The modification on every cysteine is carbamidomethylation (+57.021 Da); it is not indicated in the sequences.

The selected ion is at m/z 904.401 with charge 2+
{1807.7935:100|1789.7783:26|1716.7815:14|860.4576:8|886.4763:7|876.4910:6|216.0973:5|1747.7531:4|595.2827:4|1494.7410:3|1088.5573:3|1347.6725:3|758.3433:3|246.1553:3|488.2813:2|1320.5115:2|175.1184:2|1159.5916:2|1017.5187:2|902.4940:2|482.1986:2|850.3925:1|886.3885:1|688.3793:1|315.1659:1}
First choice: KQELEEICHDLEAR with a calcium ion in place of two protons (+37.947 Da) (unlocalised) 0.40 / anything else 0.60
What each peak is: 175.1184 y1 +R; 246.1553 y2 +A; 488.2813 y4 +LE; 1320.5115 b10; 1807.7935 p

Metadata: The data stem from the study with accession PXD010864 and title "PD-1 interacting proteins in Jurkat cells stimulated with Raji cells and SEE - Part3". Organism: Homo sapiens. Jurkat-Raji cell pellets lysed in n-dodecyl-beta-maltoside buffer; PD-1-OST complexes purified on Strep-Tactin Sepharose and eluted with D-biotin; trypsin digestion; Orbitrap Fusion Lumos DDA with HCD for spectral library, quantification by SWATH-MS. The sample: strain: Jurkat T cells with Raji B cells; material: cell lysate; extract: Strep-Tactin affinity purification of PD-1 complexes. Digestion was done with trypsin. Acquired on Orbitrap Fusion Lumos. The peak lists were processed by MaxQuant, which moves fragments of known charge to their 1+ m/z.